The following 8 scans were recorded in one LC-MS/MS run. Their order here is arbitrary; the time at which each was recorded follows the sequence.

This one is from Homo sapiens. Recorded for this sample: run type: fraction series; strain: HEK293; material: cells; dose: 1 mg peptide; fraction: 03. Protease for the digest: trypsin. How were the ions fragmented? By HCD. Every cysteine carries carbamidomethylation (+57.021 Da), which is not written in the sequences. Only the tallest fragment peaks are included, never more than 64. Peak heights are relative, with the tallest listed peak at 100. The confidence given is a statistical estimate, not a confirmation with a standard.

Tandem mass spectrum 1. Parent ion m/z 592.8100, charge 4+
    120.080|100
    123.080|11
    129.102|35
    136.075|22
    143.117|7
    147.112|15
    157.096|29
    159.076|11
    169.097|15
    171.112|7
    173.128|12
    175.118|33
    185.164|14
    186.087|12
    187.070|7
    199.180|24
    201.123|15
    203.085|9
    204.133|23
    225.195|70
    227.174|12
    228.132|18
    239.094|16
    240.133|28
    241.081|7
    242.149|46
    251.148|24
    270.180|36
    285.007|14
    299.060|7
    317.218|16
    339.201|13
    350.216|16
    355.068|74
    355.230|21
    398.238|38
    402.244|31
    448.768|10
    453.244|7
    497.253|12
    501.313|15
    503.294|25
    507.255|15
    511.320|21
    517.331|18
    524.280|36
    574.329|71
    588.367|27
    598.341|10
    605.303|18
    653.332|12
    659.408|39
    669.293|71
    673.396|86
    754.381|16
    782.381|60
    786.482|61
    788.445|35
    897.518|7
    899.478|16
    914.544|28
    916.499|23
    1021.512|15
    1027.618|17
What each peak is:
* 147.112 = y1
* 204.133 = y2
* 317.218 = y3
* 517.331 = y5
* 588.367 = y6
* 659.408 = y7
* 788.445 = y8
* 916.499 = y9
* 251.148 = b2
* 350.216 = b3
* 497.253 = b4
* 669.293 = b6
* 782.381 = b7
* 1021.512 = b10
* 653.332 = b13²⁺
* 129.102 = y1-H2O
* 899.478 = y9-NH3
* 605.303 = b6-CH4SO
* 240.133 = internal PAA
* 242.149 = internal AAV
* 339.201 = internal PAAV
* 453.244 = internal PAAVN
* 524.280 = internal PAAVNA
* 120.080 = imm F
Rank 1: HLVM(ox)GDIPAAVNAFQEAASLLGK
Match confidence: 0.99
Recorded at 147.8 min

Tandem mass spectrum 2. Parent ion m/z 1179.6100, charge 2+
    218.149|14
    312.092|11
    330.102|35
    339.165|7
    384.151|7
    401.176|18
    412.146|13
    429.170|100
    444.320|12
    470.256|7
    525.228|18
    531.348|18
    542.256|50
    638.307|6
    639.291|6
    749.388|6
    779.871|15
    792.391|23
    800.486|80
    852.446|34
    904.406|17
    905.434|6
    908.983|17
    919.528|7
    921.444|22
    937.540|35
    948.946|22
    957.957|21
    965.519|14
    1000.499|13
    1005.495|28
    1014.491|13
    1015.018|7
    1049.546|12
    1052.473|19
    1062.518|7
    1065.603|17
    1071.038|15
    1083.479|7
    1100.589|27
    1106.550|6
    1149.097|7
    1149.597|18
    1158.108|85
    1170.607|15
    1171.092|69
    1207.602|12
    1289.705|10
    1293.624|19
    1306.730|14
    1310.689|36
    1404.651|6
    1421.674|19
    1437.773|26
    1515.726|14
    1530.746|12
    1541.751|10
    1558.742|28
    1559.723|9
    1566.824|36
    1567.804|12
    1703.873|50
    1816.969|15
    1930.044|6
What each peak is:
* 218.149 = y2
* 444.320 = y4
* 531.348 = y5
* 800.486 = y8
* 937.540 = y9
* 1065.603 = y10
* 1306.730 = y12
* 1437.773 = y13
* 1566.824 = y14
* 1703.873 = y15
* 852.446 = y15²⁺
* 1816.969 = y16
* 908.983 = y16²⁺
* 1930.044 = y17
* 965.519 = y17²⁺
* 1100.589 = y20²⁺
* 330.102 = b3
* 429.170 = b4
* 542.256 = b5
* 792.391 = b7
* 921.444 = b8
* 1052.473 = b9
* 1293.624 = b11
* 1421.674 = b12
* 1558.742 = b13
* 779.871 = b13²⁺
* 957.957 = b17²⁺
* 1014.491 = b18²⁺
* 1071.038 = b19²⁺
* 1106.550 = b20²⁺
* 919.528 = y9-H2O
* 1289.705 = y12-NH3
* 312.092 = b3-H2O
* 412.146 = b4-NH3
* 525.228 = b5-NH3
* 638.307 = b6-NH3
* 904.406 = b8-NH3
* 1404.651 = b12-NH3
* 905.434 = b16-H2O²⁺
* 948.946 = b17-H2O²⁺
* 1005.495 = b18-H2O²⁺
* 1062.518 = b19-NH3²⁺
* 401.176 = a4
* 1530.746 = a13
* 1170.607 = parent-H2O²⁺
* 1171.092 = parent-NH3²⁺
* 470.256 = internal PTASL
Rank 1: (carb)-DGNVLLHEMQIQHPTASLIAK
Match confidence: 0.99
Recorded at 86.1 min

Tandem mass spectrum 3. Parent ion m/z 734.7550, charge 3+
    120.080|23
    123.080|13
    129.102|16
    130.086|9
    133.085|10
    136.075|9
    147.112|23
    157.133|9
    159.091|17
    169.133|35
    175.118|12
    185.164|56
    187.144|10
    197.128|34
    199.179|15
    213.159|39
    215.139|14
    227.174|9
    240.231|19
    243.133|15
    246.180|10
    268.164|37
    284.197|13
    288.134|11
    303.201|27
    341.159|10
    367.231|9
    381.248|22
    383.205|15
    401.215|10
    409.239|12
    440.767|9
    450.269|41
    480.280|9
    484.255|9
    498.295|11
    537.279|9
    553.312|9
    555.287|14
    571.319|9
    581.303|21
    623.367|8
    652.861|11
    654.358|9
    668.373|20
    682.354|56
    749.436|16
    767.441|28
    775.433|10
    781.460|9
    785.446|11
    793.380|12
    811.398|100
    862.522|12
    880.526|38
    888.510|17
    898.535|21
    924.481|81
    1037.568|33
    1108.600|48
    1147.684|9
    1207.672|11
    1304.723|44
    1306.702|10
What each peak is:
* 147.112 = y1
* 246.180 = y2
* 303.201 = y3
* 450.269 = y4
* 581.303 = y5
* 682.354 = y6
* 811.398 = y7
* 924.481 = y8
* 1037.568 = y9
* 1108.600 = y10
* 1207.672 = y11
* 1304.723 = y12
* 652.861 = y12²⁺
* 213.159 = b2
* 284.197 = b3
* 571.319 = b5
* 785.446 = b7
* 898.535 = b8
* 129.102 = y1-H2O
* 130.086 = y1-NH3
* 793.380 = y7-H2O
* 367.231 = b4-H2O
* 553.312 = b5-H2O
* 767.441 = b7-H2O
* 880.526 = b8-H2O
* 1147.684 = b11-H2O
* 185.164 = a2
* 169.133 = internal PV-CO
* 187.144 = internal LT-CO
* 197.128 = internal PV
* 199.179 = internal LL-CO
* 215.139 = internal LT
* 227.174 = internal LL
* 243.133 = internal LE
* 268.164 = internal PVA
* 288.134 = internal TW
* 381.248 = internal LPVA
* 383.205 = internal TWL-H2O
* 401.215 = internal TWL
* 120.080 = imm F
* 159.091 = imm W
Rank 1: LVATWLTLPVALLETMFGVK
Match confidence: 0.99
Recorded at 207.2 min

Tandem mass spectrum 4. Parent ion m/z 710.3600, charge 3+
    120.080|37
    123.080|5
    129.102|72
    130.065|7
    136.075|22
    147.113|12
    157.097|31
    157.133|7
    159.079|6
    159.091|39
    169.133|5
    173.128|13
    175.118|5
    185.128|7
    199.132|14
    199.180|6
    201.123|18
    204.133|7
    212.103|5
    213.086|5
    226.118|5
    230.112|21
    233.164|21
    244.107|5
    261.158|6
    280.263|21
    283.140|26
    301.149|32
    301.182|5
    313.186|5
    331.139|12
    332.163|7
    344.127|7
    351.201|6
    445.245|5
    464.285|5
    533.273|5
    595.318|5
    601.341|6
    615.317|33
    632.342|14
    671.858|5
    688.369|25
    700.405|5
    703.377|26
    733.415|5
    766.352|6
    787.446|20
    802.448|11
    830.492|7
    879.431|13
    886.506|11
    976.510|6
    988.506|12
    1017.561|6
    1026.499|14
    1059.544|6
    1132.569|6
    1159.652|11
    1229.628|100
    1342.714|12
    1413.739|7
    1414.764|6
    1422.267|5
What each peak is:
* 147.113 = y1
* 204.133 = y2
* 351.201 = y3
* 464.285 = y4
* 601.341 = y5
* 688.369 = y6
* 787.446 = y7
* 886.506 = y8
* 1017.561 = y9
* 1132.569 = y10
* 1229.628 = y11
* 615.317 = y11²⁺
* 1342.714 = y12
* 671.858 = y12²⁺
* 1413.739 = y13
* 157.097 = b1
* 301.149 = b3
* 226.118 = b2-H2O
* 283.140 = b3-H2O
* 129.102 = a1
* 157.133 = internal AL-CO
* 185.128 = internal AL
* 212.103 = internal TQ-H2O
* 213.086 = internal PD
* 230.112 = internal TQ
* 233.164 = internal LF-CO
* 244.107 = internal GW
* 261.158 = internal LF
* 313.186 = internal QAL
* 331.139 = internal SGW
* 344.127 = internal PDM
* 120.080 = imm F
* 159.091 = imm W
Rank 1: (carb)-ISGWTQALPDMVVSHLFGK
Match confidence: 0.99
Recorded at 193.6 min

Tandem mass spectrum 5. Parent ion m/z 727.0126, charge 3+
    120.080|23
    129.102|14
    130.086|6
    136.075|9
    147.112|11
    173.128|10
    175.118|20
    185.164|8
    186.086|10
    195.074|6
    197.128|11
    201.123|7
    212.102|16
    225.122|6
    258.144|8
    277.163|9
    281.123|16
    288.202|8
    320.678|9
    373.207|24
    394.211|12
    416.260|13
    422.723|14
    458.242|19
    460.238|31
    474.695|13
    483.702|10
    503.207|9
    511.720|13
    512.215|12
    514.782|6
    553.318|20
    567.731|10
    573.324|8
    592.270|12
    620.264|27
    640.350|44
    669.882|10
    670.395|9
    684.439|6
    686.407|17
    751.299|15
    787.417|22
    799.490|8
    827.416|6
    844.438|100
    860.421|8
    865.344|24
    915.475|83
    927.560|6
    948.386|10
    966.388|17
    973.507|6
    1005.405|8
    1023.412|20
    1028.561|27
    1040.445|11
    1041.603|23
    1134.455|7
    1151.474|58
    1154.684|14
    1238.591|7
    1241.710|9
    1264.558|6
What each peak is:
* 175.118 = y1
* 288.202 = y2
* 416.260 = y3
* 553.318 = y4
* 277.163 = y4²⁺
* 640.350 = y5
* 320.678 = y5²⁺
* 787.417 = y6
* 394.211 = y6²⁺
* 844.438 = y7
* 422.723 = y7²⁺
* 915.475 = y8
* 458.242 = y8²⁺
* 1028.561 = y9
* 514.782 = y9²⁺
* 225.122 = b2
* 620.264 = b5
* 751.299 = b6
* 865.344 = b7
* 966.388 = b8
* 483.702 = b8²⁺
* 1023.412 = b9
* 512.215 = b9²⁺
* 1151.474 = b10
* 1264.558 = b11
* 827.416 = y7-NH3
* 948.386 = b8-H2O
* 474.695 = b8-H2O²⁺
* 1005.405 = b9-H2O
* 503.207 = b9-H2O²⁺
* 1134.455 = b10-NH3
* 567.731 = b10-NH3²⁺
* 197.128 = a2
* 592.270 = a5
* 186.086 = internal GQ
* 120.080 = imm F
Rank 1: (pyro)-QLEEHMNTGQLAGFSHQIR
Match confidence: 0.99
Recorded at 60.7 min

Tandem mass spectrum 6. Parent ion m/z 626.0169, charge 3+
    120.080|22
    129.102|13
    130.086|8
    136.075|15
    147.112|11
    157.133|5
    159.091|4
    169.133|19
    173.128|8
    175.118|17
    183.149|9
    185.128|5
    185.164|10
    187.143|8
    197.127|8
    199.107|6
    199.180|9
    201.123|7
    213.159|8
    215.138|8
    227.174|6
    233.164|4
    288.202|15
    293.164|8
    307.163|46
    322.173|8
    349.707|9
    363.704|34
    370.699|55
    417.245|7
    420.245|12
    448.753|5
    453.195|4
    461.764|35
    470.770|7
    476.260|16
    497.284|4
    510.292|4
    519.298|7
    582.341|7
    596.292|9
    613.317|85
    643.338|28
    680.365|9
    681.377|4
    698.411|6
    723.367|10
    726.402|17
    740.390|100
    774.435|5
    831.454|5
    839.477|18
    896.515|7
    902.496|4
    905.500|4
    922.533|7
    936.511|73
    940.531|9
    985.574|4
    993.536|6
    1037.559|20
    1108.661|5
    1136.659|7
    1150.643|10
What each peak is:
* 175.118 = y1
* 288.202 = y2
* 417.245 = y3
* 643.338 = y5
* 322.173 = y5²⁺
* 740.390 = y6
* 370.699 = y6²⁺
* 936.511 = y8
* 1037.559 = y9
* 1150.643 = y10
* 476.260 = b3
* 613.317 = b4
* 307.163 = b4²⁺
* 726.402 = b5
* 363.704 = b5²⁺
* 839.477 = b6
* 420.245 = b6²⁺
* 940.531 = b7
* 470.770 = b7²⁺
* 519.298 = b8²⁺
* 1136.659 = b9
* 723.367 = y6-NH3
* 596.292 = b4-NH3
* 461.764 = b7-H2O²⁺
* 510.292 = b8-H2O²⁺
* 698.411 = a5
* 1108.661 = a9
* 169.133 = internal PV-CO
* 187.143 = internal LT-CO
* 197.127 = internal PV
* 199.107 = internal TP
* 199.180 = internal IL-CO
* 215.138 = internal LT
* 227.174 = internal IL
* 453.195 = internal PPEE
* 136.075 = imm Y
Rank 1: (carb)-RLYHILTPVPPEELR
Match confidence: 0.99
Recorded at 76.0 min

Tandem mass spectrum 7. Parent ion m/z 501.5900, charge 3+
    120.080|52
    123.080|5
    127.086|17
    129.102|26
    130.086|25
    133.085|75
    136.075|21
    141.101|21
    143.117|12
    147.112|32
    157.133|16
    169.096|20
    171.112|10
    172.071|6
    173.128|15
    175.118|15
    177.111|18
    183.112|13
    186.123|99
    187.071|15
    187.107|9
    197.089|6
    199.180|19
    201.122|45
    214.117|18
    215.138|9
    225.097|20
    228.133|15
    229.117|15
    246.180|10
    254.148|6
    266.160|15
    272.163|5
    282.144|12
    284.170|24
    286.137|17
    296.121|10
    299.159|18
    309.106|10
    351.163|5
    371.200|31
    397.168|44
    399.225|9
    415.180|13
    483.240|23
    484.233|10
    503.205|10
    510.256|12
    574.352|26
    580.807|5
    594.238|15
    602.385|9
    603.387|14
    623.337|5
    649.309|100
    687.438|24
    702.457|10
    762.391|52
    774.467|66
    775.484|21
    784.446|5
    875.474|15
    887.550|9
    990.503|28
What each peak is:
* 147.112 = y1
* 284.170 = y2
* 371.200 = y3
* 649.309 = y5
* 762.391 = y6
* 875.474 = y7
* 990.503 = y8
* 580.807 = y10²⁺
* 214.117 = b2
* 129.102 = y1-H2O
* 130.086 = y1-NH3
* 266.160 = y2-H2O
* 484.233 = y4-H2O
* 197.089 = b2-NH3
* 186.123 = a2
* 286.137 = internal VEG
* 415.180 = internal EGLD
* 503.205 = internal FMSH
* 120.080 = imm F
Rank 1: NVEGLDLLFMSHK
Match confidence: 0.99
Recorded at 82.3 min

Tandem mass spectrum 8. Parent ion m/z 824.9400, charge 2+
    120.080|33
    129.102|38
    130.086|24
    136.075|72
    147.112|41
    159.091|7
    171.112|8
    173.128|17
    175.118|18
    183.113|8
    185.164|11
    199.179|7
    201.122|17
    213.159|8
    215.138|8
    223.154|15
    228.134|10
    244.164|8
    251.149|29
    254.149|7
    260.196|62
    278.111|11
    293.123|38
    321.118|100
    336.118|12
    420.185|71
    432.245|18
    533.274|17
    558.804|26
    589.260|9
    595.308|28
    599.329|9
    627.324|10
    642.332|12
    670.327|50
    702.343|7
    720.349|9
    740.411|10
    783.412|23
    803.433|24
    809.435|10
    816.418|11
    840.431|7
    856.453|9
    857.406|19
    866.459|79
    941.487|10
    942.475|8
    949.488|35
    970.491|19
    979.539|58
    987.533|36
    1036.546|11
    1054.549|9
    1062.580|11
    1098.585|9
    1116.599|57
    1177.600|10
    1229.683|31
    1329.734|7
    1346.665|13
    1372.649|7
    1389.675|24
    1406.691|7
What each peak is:
* 147.112 = y1
* 260.196 = y2
* 432.245 = y4
* 595.308 = y5
* 809.435 = y7
* 866.459 = y8
* 979.539 = y9
* 1116.599 = y10
* 558.804 = y10²⁺
* 1229.683 = y11
* 321.118 = b3
* 420.185 = b4
* 533.274 = b5
* 670.327 = b6
* 783.412 = b7
* 840.431 = b8
* 941.487 = b9
* 1389.675 = b13
* 129.102 = y1-H2O
* 130.086 = y1-NH3
* 1098.585 = y10-H2O
* 1036.546 = b10-H2O
* 293.123 = a3
* 642.332 = a6
* 816.418 = parent-NH3²⁺
* 171.112 = internal IG
* 185.164 = internal VL-CO
* 213.159 = internal VL
* 215.138 = internal TI
* 223.154 = internal LH-CO
* 251.149 = internal LH
* 336.118 = internal YGD
* 136.075 = imm Y
Rank 1: (carb)-GGYVLHIGTIYGDLK
Match confidence: 0.90
Recorded at 101.8 min